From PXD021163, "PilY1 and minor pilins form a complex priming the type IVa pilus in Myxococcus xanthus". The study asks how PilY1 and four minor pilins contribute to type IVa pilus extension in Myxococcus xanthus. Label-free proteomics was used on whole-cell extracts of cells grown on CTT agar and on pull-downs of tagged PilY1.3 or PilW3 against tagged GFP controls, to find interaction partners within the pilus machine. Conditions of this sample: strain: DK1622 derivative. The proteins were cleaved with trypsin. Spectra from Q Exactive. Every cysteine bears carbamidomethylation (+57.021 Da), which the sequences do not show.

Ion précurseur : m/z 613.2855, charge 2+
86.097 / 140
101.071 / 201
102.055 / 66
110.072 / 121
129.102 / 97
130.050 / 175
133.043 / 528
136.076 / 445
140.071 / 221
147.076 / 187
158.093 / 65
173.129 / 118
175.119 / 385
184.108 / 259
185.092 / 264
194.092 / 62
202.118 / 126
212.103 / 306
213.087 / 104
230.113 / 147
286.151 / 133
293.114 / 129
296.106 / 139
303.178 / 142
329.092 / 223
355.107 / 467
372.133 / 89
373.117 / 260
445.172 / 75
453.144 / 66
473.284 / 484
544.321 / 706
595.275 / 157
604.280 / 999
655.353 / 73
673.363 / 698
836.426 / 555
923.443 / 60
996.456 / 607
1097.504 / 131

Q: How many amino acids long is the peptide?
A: Residues: 10.

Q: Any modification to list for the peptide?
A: No modifications to list.

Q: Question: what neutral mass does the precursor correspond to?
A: The value is 1224.556 Da, the product of (m/z − 1.00728) and 2.

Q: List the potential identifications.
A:
- QTCYEAGLQR: 99%

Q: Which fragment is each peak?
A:
86.10	imm L/I
101.07	a1
102.06	imm E
133.04	imm C(cam)
136.08	imm Y
158.09	y1-NH3
175.12	y1
202.12	a2
212.10	b2-H2O
213.09	b2-NH3
230.11	b2
286.15	y2-NH3
293.11	internal YE
303.18	y2
372.13	b3-H2O
373.12	b3-NH3
453.14	internal CYE
473.28	y4
544.32	y5
604.28	prec-H2O++
655.35	y6-H2O
673.36	y6
836.43	y7
996.46	y8
1097.50	y9

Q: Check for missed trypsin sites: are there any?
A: It has none.